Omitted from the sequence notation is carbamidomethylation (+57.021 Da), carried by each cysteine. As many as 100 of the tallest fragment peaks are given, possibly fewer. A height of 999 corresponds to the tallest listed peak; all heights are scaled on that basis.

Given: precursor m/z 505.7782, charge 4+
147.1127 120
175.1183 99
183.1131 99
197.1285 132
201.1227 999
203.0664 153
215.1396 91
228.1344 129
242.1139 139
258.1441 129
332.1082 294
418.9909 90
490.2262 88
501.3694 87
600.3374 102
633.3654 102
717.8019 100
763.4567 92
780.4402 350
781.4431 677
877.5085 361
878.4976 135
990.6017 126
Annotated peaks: 147.1127 [y1 +K], 501.3694 [y4 +ILK], 763.4567 [y6 +FD], 877.5085 [y7 +N], 990.6017 [y8 +I], 600.3374 [b6], 242.1139 [b3-H2O], 332.1082 [internal SDE], 490.2262 [internal INFD]
Peptide: STAINLVSDEINFDILKK [fairly high]
Mods: none
Molecular formula: C90H150N22O30
Monoisotopic mass: 2019.0888 Da
Precursor error: -2.5 ppm
Backbone bonds with an ion: 6 of 17
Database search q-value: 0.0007
Protein: YpmS family protein (IGS65_005025, A0AAX1K0F2)
Position in protein: 180-197
Taxon: Streptococcus mutans
Residues the ladder does not order: S1-L6, V7-E10, F13-D14, I15-K17

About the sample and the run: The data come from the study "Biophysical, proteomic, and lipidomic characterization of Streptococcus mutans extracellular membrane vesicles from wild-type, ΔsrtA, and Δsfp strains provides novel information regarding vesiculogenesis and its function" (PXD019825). Derived from Streptococcus mutans serotype C. Sample details: material: cytoplasmic membrane; medium: Terleckyj defined medium; genotype: srtA deletion. The digest was prepared with trypsin. Acquisition instrument: Q Exactive HF.